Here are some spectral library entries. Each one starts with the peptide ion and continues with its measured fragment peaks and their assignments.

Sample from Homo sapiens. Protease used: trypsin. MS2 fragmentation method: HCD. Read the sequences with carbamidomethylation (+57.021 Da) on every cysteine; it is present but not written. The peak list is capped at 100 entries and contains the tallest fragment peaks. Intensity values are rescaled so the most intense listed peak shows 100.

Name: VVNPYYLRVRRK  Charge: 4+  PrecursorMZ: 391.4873
127.087 [2]
129.103 [3] "y1-18"
130.087 [2] "y1-17"
136.077 [3] "immonium Y"
143.118 [4]
147.113 [2] "y1"
169.096 [7]
171.149 [55] "a2"
175.119 [1]
183.967 [1]
184.109 [4]
186.123 [10] "int. VN-28"
197.092 [8]
199.144 [19] "b2"
214.118 [15] "int. VN"
233.129 [4]
260.138 [1]
271.108 [2]
303.214 [1] "y2"
333.439 [4]
371.697 [1]
374.887 [11]
380.982 [1]
384.865 [1]
385.238 [2] "y8^3"
385.568 [2]
387.880 [1]
389.250 [3]
393.222 [2]
401.553 [2]
403.582 [2]
405.771 [2] "y6-17^2"
406.237 [1]
407.225 [2]
411.587 [2]
411.911 [19]
412.576 [1]
412.905 [6]
414.287 [3] "y6^2"
416.562 [3]
417.587 [96] "y9^3"
420.913 [1] "b10^3"
422.764 [3]
423.760 [1]
424.571 [7]
426.244 [1]
429.586 [3]
430.248 [10]
435.921 [14]
436.746 [1]
437.253 [1]
438.575 [7]
443.922 [1]
444.250 [21]
445.929 [2]
449.593 [2]
449.925 [33]
451.768 [3]
455.600 [100] "y10^3"
459.256 [12]
462.609 [3]
474.602 [1]
482.947 [8]
487.305 [11] "y7-17^2"
488.623 [59] "y11^3"
492.285 [3]
495.818 [10] "y7^2"
501.301 [9]
502.249 [2]
504.296 [3]
513.303 [2]
531.813 [3]
552.822 [9]
556.341 [2]
557.248 [3]
560.325 [2]
561.828 [10]
568.837 [10] "y8-17^2"
577.350 [19] "y8^2"
582.342 [3]
604.870 [6]
609.844 [4]
610.338 [4]
611.180 [1]
617.361 [16] "y9-17^2"
618.850 [6]
625.876 [91] "y9^2"
665.871 [1]
670.333 [3]
674.386 [4] "y10-17^2"
680.374 [1]
682.897 [20] "y10^2"
688.381 [8]
806.133 [1]
871.602 [1]
967.372 [1]
1010.624 [1]
1053.955 [1]
1273.433 [1]
1318.785 [1]
Certainty: 0.99

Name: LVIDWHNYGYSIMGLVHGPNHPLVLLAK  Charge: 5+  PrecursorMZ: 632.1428
110.072 [8] "immonium H"
120.081 [13]
129.103 [7] "y1-18"
130.086 [3] "y1-17"
136.076 [19] "immonium Y"
147.113 [5] "y1"
159.092 [6] "immonium W"
173.129 [7]
175.119 [5]
183.149 [4]
185.130 [2] "int. LA"
185.165 [100] "a2"
193.098 [2]
199.180 [6] "int. LL-28"
201.124 [4] "y2-17"
213.160 [45] "b2"
215.139 [4]
218.151 [5] "y2"
221.129 [10]
227.103 [3]
227.176 [3] "int. LL"
249.123 [6]
302.153 [3] "int. IMG"
324.145 [3] "int. WH"
331.235 [3] "y3"
375.201 [4]
377.193 [3]
377.266 [15] "y7^2"
404.184 [2]
406.185 [3] "int. HGPN"
407.240 [3] "int. GLVH"
444.317 [4] "y4"
464.262 [2]
488.319 [3]
511.233 [2]
512.265 [5]
522.652 [3]
538.283 [3]
540.256 [3]
543.386 [7] "y5"
552.259 [2] "int. IDWH"
559.741 [5]
565.996 [6] "y16^3"
568.746 [4]
576.789 [2]
579.855 [11] "y11^2"
604.031 [3]
623.304 [3]
628.568 [3]
629.053 [4]
629.199 [3]
629.352 [3]
648.384 [16] "y12^2"
656.474 [3] "y6"
666.298 [4]
679.862 [3]
680.111 [7]
680.364 [4]
692.381 [4]
697.918 [7] "y13^2"
698.423 [7] "y13^2 iso1"
708.868 [3]
732.634 [4]
732.886 [3]
736.888 [11]
737.140 [15]
737.391 [17]
740.418 [3]
740.915 [3]
753.524 [16] "y7"
754.962 [3]
758.914 [5]
768.715 [4]
770.339 [4]
782.972 [32] "y15^2"
783.472 [34] "y15^2 iso1"
788.466 [3]
794.435 [5]
794.929 [6]
806.924 [3]
812.424 [2]
829.347 [3]
848.491 [30] "y16^2"
880.462 [4]
886.386 [5]
905.034 [3] "y17^2"
905.537 [5] "y17^2 iso1"
936.365 [3]
945.487 [3]
948.549 [4] "y18^2"
1005.385 [4]
1040.023 [3]
1049.446 [6]
1101.674 [3] "y10"
1118.469 [12]
1136.477 [7]
1158.695 [7] "y11"
1231.559 [4]
1249.572 [2]
1250.572 [3]
Certainty: 0.99